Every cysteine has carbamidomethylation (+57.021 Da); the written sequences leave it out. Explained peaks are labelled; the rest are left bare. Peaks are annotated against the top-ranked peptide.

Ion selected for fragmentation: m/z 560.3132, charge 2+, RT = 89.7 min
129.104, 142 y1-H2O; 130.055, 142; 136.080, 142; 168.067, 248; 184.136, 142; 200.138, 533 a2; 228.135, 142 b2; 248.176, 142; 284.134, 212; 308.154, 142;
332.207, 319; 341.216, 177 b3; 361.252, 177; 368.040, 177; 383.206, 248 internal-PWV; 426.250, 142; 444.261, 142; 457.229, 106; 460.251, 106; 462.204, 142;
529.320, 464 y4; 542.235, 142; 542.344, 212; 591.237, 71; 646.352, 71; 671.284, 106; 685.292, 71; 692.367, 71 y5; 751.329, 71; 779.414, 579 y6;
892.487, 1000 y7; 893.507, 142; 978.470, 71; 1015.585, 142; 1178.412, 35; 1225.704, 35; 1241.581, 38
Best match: NLLSYPWVK [high, 98%]
Calculated mass: 1118.6124 Da
Precursor mass error: -0.5 ppm
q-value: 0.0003

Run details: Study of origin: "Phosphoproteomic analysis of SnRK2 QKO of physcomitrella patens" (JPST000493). The sample was digested using trypsin. Instrument used: TripleTOF 5600.